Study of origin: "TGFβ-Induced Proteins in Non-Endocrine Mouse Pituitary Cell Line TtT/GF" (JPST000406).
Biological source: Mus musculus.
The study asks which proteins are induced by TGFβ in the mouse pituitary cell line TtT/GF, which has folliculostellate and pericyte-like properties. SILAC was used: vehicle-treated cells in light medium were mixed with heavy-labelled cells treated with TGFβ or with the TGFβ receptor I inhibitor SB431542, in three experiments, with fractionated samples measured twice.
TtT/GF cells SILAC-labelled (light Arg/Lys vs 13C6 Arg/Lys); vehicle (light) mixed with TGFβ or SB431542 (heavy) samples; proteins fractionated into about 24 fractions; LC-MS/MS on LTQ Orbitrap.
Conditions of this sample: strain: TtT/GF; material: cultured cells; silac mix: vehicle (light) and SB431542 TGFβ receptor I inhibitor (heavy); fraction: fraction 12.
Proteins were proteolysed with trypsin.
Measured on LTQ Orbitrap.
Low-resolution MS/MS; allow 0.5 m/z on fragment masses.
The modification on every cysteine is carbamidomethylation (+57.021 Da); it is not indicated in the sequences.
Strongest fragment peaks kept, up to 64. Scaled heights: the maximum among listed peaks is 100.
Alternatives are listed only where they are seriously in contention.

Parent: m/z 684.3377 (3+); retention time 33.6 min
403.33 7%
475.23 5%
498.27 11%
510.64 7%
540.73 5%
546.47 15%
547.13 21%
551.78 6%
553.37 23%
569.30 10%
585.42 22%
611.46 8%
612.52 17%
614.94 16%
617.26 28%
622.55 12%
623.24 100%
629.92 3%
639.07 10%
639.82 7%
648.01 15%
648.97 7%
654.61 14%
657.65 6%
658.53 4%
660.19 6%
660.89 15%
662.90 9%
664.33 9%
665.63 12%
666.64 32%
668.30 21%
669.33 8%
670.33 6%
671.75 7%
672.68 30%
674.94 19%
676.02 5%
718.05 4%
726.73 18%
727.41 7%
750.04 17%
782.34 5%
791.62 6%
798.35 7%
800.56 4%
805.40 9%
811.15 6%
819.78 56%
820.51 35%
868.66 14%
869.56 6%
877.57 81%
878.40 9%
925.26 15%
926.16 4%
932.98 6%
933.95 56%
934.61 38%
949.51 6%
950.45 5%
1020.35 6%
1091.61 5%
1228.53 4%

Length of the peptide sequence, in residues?
20 residues.

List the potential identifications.
ALLDGESHHAAGSHDTALSR(+6.02) [very high]

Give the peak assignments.
623.24 -> y18(3+) | 877.57 -> y17(2+) | 819.78 -> y16(2+) | 933.95 -> y18(2+) | 553.37 -> y5 | 585.42 -> y17(3+) | 668.30 -> y6 | 547.13 -> y16(3+) | 726.73 -> y14(2+) | 750.04 -> b15(2+) | 614.94 -> y12(2+) or b13-H2O(2+) | 546.47 -> y11(2+) | 660.89 -> y19(3+) | 805.40 -> y7 | 669.33 -> y6 iso1 | 949.51 -> y9 | 475.23 -> y9(2+) | 1091.61 -> y11 | 950.45 -> y9 iso1 | 800.56 -> b16(2+)

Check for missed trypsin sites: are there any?
The peptide contains none.

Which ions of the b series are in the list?
b15 and b16.

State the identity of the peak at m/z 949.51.
m/z 949.51 = y9; the last 9 residues (GSHDTALSR), charge 1+.